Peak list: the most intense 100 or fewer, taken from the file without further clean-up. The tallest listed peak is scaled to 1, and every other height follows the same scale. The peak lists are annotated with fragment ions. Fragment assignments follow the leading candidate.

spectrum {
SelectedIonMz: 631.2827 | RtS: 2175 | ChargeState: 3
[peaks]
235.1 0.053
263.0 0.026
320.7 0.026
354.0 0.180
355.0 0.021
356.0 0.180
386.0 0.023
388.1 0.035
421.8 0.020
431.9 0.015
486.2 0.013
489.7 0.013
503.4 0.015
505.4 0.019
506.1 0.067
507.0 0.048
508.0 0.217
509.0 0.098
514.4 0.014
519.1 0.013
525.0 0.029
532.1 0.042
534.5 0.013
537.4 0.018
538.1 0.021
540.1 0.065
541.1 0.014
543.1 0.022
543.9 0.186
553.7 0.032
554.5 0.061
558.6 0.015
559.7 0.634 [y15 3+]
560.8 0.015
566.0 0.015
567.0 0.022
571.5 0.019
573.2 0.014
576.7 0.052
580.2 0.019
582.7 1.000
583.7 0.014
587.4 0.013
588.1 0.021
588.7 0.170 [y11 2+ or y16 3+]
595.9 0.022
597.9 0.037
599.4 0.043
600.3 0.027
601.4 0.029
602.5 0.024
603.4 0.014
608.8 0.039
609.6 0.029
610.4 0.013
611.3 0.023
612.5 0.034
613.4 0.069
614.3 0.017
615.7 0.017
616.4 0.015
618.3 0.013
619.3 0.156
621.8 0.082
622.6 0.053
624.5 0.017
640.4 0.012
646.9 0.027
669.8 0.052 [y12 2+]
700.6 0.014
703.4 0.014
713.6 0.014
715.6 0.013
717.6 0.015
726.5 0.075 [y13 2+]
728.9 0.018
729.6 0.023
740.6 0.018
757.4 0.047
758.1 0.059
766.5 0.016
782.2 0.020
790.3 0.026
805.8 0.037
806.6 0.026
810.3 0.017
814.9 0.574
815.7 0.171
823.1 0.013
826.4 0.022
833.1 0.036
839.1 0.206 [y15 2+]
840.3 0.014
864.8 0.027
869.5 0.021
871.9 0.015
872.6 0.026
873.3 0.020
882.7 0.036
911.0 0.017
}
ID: AGSPQIYSMDSDGGDVHR [strong]
Mods: none; Molecular formula: C77H118N24O30S; Matched intensity: 19%; Backbone bonds with an ion: 3 of 17; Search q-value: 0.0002; Observed mass: 1890.826 Da; Order not fixed by the main ion series: A1-S3, P4-Q5, Y7-R18

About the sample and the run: Species: Acidithiobacillus caldus. Peptides were generated by digestion with trypsin. For these measurements the instrument was LTQ Orbitrap Elite and fragmentation was done by CID. Fragment masses are of low resolution, good to about 0.5 m/z.